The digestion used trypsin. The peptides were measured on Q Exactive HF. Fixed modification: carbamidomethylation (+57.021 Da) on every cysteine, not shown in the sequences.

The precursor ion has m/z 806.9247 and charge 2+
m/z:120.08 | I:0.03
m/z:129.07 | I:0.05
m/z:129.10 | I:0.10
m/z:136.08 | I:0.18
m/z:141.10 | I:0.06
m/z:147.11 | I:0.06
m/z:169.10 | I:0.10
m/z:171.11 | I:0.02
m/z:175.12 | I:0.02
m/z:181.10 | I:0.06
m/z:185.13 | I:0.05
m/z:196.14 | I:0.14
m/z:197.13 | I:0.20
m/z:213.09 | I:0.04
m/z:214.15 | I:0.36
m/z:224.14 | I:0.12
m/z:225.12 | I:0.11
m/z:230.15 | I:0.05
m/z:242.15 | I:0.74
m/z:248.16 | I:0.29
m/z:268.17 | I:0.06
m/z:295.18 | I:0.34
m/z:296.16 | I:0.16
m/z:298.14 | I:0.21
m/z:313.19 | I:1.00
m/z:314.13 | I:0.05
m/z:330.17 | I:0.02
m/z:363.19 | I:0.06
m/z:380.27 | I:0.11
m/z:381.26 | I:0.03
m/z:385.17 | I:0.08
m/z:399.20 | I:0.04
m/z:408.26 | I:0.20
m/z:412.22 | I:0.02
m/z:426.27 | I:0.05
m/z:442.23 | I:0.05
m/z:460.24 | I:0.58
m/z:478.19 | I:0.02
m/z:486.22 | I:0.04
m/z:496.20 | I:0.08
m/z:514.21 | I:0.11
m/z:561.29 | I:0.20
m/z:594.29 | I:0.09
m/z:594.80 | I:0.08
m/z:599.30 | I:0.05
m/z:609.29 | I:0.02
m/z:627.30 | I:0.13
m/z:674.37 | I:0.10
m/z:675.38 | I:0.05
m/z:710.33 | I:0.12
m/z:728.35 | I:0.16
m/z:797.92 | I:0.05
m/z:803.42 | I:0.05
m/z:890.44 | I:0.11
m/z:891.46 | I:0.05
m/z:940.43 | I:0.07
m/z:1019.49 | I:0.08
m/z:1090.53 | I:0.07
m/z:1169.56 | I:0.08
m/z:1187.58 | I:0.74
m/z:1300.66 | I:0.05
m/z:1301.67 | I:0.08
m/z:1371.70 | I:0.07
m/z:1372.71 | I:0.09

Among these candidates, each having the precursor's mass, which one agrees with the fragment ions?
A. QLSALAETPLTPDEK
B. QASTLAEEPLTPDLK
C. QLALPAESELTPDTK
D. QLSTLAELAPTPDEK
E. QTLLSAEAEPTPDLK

C, that is, QLALPAESELTPDTK. b and y ions matched: 3 for A, 1 for B, 17 for C, 3 for D and 1 for E.

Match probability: 99%
Identified fragments: 129.10 [y1-H2O], 141.10 [int(PA-CO)], 147.11 [y1], 169.10 [int(PA)], 185.13 [int(LA)], 213.09 [int(PD)], 214.15 [a2], 224.14 [b2-H2O], 225.12 [b2-NH3], 230.15 [y2-H2O], 242.15 [b2], 248.16 [y2], 295.18 [b3-H2O], 296.16 [b3-NH3], 298.14 [int(PAE)], 313.19 [b3], 314.13 [int(TPD)], 330.17 [int(SEL)], 363.19 [y3], 385.17 [int(PAES)], 408.26 [b4-H2O], 426.27 [b4], 442.23 [y4-H2O], 460.24 [y4], 514.21 [int(PAESE)], 561.29 [y5], 594.29 [y11^2+], 627.30 [int(PAESEL)], 674.37 [y6], 797.92 [p-H2O^2+], 803.42 [y7], 890.44 [y8], 1019.49 [y9], 1090.53 [y10], 1169.56 [y11-H2O], 1187.58 [y11], 1300.66 [y12], 1301.67 [y12 iso1], 1371.70 [y13], 1372.71 [y13 iso1]